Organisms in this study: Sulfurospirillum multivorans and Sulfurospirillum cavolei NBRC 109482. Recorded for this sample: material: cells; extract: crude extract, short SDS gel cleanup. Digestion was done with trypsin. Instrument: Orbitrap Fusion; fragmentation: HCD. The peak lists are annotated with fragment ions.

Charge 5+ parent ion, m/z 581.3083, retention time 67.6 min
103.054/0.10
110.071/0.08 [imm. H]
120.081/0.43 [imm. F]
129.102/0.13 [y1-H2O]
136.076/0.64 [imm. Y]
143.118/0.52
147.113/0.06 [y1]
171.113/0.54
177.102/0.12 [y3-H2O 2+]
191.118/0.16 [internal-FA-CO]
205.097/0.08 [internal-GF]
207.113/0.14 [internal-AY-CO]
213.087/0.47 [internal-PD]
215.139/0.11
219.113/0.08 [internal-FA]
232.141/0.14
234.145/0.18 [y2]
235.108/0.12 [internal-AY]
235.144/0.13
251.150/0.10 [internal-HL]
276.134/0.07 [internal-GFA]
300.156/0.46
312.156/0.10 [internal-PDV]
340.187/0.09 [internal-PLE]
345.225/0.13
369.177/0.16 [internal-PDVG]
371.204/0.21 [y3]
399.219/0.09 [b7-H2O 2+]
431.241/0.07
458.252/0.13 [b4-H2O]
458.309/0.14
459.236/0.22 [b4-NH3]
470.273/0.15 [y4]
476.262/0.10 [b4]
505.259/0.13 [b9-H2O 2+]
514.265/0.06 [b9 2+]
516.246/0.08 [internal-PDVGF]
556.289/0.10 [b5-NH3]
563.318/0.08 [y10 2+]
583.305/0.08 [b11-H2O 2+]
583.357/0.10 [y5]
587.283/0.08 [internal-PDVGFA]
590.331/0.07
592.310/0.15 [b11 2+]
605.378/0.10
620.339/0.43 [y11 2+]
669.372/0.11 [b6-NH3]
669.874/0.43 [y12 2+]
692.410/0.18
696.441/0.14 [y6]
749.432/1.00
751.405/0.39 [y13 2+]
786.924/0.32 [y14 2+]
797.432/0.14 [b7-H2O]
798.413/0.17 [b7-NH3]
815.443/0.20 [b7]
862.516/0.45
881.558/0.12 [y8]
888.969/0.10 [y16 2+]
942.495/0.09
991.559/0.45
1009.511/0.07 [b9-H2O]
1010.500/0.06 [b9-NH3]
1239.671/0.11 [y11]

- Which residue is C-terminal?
  K (lysine).

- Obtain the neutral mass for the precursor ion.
  2901.505 Da, which is the difference m/z − 1.00728 multiplied by 5.

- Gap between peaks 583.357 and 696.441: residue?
  The interval measures 113.084 and matches leucine or isoleucine (L/I), residue mass 113.084.

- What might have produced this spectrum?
  QPHLPLEPDVGFAYVNDEGKLIVHSK (prob. 99%)

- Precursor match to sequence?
  Theory gives m/z 581.3078; the error is then +0.9 ppm.